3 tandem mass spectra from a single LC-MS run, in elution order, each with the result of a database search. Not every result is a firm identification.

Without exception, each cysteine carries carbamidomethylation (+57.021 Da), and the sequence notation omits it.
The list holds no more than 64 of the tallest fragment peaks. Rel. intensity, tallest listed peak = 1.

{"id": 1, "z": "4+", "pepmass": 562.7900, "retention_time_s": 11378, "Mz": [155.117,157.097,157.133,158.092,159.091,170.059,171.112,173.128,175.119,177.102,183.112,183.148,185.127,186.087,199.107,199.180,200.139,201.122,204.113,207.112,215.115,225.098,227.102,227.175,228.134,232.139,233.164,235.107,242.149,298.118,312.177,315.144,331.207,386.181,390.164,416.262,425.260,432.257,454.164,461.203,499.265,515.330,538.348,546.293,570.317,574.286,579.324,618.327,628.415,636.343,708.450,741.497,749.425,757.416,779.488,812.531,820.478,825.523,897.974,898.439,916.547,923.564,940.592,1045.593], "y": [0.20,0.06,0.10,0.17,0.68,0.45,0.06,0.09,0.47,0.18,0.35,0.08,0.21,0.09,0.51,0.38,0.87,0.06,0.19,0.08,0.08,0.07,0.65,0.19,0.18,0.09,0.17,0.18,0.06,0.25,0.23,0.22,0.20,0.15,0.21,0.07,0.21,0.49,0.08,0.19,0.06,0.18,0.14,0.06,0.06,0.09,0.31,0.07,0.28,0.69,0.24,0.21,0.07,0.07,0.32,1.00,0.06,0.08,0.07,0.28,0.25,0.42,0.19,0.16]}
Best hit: NLPEYALLCQ(deam)EHAAVLLHR
Probability: 70%
Next best: NLPEYALLCQEHAAVLLHR selected as M+1 [15%]
Deamidation and a 13C precursor both add about 1 Da.
Protein match: Integrator complex subunit 1 (INTS1, Q8N201)
Explained peaks, taking the likeliest candidate:
158.092	y1-NH3
175.119	y1
200.139	a2
228.134	b2
242.149	int AAV
312.177	y2
390.164	int PEY
425.260	y3
461.203	int PEYA
538.348	y4
574.286	int PEYAL
708.450	y6
779.488	y7
897.974	y15²⁺
916.547	y8
1045.593	y9

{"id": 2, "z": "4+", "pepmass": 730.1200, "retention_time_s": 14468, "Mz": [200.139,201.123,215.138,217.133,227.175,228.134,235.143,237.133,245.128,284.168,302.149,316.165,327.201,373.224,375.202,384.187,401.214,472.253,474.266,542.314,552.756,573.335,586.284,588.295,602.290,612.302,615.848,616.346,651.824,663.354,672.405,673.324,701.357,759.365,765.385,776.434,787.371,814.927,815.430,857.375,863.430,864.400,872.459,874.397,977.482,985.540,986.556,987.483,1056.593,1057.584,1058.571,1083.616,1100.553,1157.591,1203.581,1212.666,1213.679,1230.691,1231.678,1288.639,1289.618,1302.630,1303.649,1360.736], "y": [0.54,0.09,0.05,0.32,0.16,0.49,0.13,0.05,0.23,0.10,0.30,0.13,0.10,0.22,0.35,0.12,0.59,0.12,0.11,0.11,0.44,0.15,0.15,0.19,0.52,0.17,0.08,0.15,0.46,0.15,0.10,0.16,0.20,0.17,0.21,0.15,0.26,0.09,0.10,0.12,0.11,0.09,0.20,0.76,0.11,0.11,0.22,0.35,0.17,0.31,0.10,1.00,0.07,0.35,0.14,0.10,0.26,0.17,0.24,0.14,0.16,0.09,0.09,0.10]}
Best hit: HVDAHATLSDGVVVQVMGLLSNSGQPER selected as M+1
Probability: 90%
Theoretical neutral mass: 2915.4560 Da; Protein match: Ras GTPase-activating protein-binding protein 2 (G3BP2, Q9UN86); Order taken from the database: H1-V2, D3-G11, G24-Q25, P26-R28
Explained peaks:
237.133	b2
327.201	int VVQ
384.187	y3-NH3
401.214	y3
552.756	b11²⁺
586.284	y5
602.290	b12²⁺
651.824	b13²⁺
673.324	y6
701.357	b14²⁺
765.385	b15²⁺
787.371	y7
814.927	b16²⁺
815.430	b16²⁺ isotope
857.375	y8-NH3
874.397	y8
987.483	y9
1100.553	y10
1157.591	y11
1203.581	b12
1288.639	y12
1302.630	b13

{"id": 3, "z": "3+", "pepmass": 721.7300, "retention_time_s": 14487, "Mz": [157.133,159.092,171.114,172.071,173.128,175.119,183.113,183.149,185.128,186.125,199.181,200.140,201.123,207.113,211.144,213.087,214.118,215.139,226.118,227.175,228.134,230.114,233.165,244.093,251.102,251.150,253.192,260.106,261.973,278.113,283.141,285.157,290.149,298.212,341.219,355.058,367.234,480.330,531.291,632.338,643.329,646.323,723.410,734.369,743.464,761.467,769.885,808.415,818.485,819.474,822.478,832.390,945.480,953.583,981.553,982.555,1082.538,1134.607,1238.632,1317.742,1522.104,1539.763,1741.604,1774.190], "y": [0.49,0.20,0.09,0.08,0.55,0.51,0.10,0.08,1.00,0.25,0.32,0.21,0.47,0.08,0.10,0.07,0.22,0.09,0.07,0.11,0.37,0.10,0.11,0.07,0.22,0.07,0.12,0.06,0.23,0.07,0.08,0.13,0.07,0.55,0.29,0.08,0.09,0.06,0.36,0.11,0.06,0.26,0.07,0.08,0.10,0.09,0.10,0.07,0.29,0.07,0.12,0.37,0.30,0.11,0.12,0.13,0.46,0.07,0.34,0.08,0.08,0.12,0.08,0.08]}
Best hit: LALLNVATQGVHLWDLQDR selected as M+1
Probability: 90%
Theoretical neutral mass: 2161.1644 Da; Protein match: WD repeat-containing protein 26 (WDR26, Q9H7D7); Order taken from the database: L1-A2, L4-V6, T8-Q9, G10-V11, L16-Q17
Explained peaks:
157.133	a2
159.092	immonium W
171.114	int VA
175.119	y1
185.128	b2
186.125	int NV-CO
199.181	int LL-CO
200.140	int LN-CO
214.118	int NV
227.175	int LL
228.134	int LN
230.114	int TQ
244.093	int QD
251.150	int HL
285.157	int NVA
290.149	y2
298.212	b3
341.219	int LLN
531.291	y4
646.323	y5
734.369	y12²⁺
769.885	y13²⁺
832.390	y6
945.480	y7
1082.538	y8
1238.632	y10

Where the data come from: The material is from Homo sapiens. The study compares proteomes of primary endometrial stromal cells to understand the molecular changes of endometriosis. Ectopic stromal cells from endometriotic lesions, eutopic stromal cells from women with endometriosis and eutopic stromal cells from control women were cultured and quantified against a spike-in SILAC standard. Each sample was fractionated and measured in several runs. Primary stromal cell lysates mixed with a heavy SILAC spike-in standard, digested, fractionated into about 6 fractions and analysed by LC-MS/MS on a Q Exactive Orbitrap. Experimental condition: material: eutopic endometrial stromal cells; method: SILAC spike-in standard, Q Exactive LC-MS/MS. Digestion: trypsin. For these spectra the fragmentation method was HCD.